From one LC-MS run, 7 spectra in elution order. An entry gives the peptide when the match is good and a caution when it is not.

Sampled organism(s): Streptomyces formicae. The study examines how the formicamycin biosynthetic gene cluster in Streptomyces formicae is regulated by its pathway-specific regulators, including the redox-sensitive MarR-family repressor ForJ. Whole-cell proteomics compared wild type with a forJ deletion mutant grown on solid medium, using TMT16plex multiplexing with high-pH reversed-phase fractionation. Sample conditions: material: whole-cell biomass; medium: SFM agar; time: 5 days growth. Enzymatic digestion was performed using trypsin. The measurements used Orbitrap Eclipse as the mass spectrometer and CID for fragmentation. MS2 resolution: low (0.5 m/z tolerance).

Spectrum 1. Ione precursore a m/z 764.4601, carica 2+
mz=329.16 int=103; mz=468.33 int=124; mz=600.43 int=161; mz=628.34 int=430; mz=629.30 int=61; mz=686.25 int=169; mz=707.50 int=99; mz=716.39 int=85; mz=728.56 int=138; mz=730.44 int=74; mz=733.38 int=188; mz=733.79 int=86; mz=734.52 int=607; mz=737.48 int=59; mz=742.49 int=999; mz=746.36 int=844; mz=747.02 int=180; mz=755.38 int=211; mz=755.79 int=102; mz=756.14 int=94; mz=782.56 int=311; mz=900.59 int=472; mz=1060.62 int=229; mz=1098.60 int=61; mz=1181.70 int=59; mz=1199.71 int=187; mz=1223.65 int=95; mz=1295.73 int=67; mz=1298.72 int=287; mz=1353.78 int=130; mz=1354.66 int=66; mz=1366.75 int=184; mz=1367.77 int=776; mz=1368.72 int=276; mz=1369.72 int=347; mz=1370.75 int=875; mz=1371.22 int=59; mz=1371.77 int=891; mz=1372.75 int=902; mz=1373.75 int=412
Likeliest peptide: [TMTpro]-YK[TMTpro]PTTPGR
Match probability: 90%
Not ruled out: none
Peak labels: 900.59 (b2) | 628.34 (y6) | 1060.62 (y7) | 755.38 (precursor-H2O++) | 1199.71 (b5) | 600.43 (b5++) | 1353.78 (b7) | 468.33 (b1) | 329.16 (y3) | 1354.66 (b7 iso1) | 629.30 (y6 iso1) | 1098.60 (b4) | 1181.70 (b5-H2O)

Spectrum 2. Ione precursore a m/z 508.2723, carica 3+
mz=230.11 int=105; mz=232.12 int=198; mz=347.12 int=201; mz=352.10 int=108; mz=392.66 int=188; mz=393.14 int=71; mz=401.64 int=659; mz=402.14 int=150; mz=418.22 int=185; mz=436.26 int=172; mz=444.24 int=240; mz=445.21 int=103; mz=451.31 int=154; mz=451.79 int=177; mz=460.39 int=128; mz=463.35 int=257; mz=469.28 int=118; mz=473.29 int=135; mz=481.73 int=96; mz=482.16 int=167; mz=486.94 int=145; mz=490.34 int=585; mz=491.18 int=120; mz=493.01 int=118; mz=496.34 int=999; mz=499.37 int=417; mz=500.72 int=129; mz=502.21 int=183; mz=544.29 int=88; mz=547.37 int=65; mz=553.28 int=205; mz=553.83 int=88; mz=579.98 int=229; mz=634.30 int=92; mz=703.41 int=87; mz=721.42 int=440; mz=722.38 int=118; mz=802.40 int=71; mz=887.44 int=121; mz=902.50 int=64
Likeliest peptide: [TMTpro]-ELSSPSLSADGR
Match probability: 99%
Not ruled out: none
Peak labels: 401.64 (y8++) | 721.42 (b4) | 444.24 (b6-H2O++) | 579.98 (b9-H2O++) | 553.28 (b8++) | 347.12 (y3) | 232.12 (y2) | 418.22 (y4) | 887.44 (b6-H2O) | 722.38 (b4 iso1) | 634.30 (b3) | 544.29 (b8-H2O++) | 703.41 (b4-H2O) | 802.40 (y8) | 547.37 (b2)

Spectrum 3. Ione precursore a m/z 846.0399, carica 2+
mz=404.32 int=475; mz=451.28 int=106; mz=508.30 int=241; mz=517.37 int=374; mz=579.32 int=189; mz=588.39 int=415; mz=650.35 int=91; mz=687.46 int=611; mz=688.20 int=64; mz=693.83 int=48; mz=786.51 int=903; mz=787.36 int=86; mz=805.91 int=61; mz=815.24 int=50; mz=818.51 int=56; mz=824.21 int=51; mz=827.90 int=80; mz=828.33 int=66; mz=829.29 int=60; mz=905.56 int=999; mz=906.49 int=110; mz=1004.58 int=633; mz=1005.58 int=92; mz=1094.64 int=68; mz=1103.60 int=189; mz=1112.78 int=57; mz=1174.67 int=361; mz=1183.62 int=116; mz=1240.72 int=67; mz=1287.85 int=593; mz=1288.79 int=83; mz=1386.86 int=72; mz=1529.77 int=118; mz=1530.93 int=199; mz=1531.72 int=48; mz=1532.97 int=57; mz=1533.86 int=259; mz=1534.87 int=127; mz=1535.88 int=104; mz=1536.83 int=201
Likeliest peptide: [TMTpro]-VIAVVGPTAAGK[TMTpro]
Match probability: 99%
Not ruled out: none
Peak labels: 905.56 (y7) | 786.51 (b5) | 1004.58 (y8) | 687.46 (b4) | 1287.85 (y11) | 404.32 (b1) | 588.39 (b3) | 517.37 (b2) | 1174.67 (y10) | 508.30 (y2) | 579.32 (y3) | 1103.60 (y9) | 1183.62 (b10) | 906.49 (y7 iso1) | 451.28 (y1) | 1005.58 (y8 iso1) | 650.35 (y4) | 787.36 (b5 iso1) | 1288.79 (y11 iso1) | 1094.64 (b9-H2O) | 1240.72 (b11) | 1112.78 (b9)

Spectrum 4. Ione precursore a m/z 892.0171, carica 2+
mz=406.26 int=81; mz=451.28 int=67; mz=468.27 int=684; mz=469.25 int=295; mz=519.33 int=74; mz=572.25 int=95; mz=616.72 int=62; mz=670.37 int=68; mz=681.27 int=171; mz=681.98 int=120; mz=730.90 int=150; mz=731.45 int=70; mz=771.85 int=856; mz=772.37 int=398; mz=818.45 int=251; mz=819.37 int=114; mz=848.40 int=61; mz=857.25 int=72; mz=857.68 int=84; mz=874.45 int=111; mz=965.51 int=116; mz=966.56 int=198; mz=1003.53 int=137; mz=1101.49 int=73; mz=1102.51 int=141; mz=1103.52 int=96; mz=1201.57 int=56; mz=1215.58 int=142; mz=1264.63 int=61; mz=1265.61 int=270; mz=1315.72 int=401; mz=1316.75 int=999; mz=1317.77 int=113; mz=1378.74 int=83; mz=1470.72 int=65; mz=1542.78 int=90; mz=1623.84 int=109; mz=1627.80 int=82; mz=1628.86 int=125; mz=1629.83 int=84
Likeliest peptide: [TMTpro]-TLPSDIGVIDPVPR
Match probability: 90%
Not ruled out: none
Peak labels: 468.27 (y4) | 1315.72 (b10) | 469.25 (y4 iso1) | 818.45 (b5) | 965.51 (y9) | 819.37 (b5 iso1) | 406.26 (b1) | 519.33 (b2) | 451.28 (y4-NH3) | 1264.63 (y12)

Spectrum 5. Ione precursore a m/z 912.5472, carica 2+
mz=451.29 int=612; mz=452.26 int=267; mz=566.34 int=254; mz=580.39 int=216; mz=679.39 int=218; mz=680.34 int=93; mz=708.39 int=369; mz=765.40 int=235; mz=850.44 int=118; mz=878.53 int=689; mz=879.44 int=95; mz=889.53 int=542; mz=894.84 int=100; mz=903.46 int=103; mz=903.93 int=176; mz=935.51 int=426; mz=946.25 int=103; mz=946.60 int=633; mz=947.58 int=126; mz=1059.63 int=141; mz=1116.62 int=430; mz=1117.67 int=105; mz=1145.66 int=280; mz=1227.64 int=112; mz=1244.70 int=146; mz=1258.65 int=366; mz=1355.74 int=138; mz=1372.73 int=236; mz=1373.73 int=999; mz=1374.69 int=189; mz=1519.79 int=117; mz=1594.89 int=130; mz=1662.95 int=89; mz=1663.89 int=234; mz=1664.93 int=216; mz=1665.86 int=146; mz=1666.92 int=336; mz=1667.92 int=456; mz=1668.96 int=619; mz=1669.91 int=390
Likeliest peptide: [TMTpro]-FQQGLGPLLDK[TMTpro]
Match probability: 99%
Not ruled out: none
Peak labels: 1373.73 (b10) | 878.53 (b5) | 946.60 (y6) | 451.29 (y1) | 889.53 (y5) | 1116.62 (y8) | 935.51 (b6) | 708.39 (b3) | 1258.65 (b9) | 1145.66 (b8) | 452.26 (b1) | 566.34 (y2) | 1372.73 (y10) | 765.40 (b4) | 679.39 (y3) | 580.39 (b2) | 1374.69 (b10 iso1) | 1244.70 (y9) | 1059.63 (y7) | 1355.74 (b10-H2O or y10-NH3) | 947.58 (y6 iso1) | 1227.64 (y9-NH3) | 1117.67 (y8 iso1) | 903.46 (precursor-H2O++) | 879.44 (b5 iso1)

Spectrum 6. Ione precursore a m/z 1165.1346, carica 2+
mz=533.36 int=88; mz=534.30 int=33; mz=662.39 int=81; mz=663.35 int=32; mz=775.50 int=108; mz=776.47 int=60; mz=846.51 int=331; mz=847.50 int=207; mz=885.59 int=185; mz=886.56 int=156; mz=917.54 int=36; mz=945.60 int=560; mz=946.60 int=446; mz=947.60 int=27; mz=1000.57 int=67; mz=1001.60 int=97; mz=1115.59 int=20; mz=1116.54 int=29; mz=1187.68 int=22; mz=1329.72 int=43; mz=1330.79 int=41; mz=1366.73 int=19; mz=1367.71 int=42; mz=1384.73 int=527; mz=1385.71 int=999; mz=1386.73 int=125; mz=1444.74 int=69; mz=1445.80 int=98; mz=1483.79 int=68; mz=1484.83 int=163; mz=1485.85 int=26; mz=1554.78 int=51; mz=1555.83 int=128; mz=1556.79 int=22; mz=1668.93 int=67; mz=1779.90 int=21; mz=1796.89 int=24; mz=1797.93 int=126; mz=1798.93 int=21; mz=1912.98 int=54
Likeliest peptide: [TMTpro]-LDELAVPTADDGLAGLLADR
Match probability: 90%
Not ruled out: none
Peak labels: 945.60 (b6) | 1384.73 (y14) | 846.51 (b5) | 847.50 (b5 iso1) | 885.59 (y9) | 775.50 (b4) | 533.36 (b2) | 662.39 (b3) | 1444.74 (b11) | 1000.57 (y10) | 1668.93 (b14-NH3) | 776.47 (b4 iso1) | 1554.78 (y16) | 1329.72 (b10) | 1367.71 (y14-NH3) | 1330.79 (b10 iso1) | 917.54 (a6) | 534.30 (b2 iso1) | 663.35 (b3 iso1) | 1796.89 (y18) | 1779.90 (y18-NH3) | 1366.73 (y14-H2O)

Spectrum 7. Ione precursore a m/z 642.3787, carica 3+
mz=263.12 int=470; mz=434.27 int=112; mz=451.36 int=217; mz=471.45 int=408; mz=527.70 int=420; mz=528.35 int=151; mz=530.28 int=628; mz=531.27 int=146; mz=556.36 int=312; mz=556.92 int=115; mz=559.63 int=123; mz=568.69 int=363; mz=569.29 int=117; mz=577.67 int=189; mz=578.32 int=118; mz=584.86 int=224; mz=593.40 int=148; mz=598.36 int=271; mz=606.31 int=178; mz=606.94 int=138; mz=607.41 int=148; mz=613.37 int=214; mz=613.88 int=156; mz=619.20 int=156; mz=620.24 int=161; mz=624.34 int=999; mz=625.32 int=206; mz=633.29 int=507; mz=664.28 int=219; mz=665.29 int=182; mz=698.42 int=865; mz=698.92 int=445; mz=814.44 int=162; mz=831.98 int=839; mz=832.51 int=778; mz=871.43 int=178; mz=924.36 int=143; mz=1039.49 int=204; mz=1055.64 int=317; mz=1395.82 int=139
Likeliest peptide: [TMTpro]-LGPLAQGLGGGGIPGLPF
Match probability: 60%
Not ruled out: none
Peak labels: 698.42 (b13++) | 831.98 (b16++) | 530.28 (y5) | 263.12 (y2) | 471.45 (b7++) | 556.36 (b9++) | 584.86 (b10++) | 613.37 (b11++) | 871.43 (y10) | 814.44 (y9) | 531.27 (y5 iso1) | 1395.82 (b13)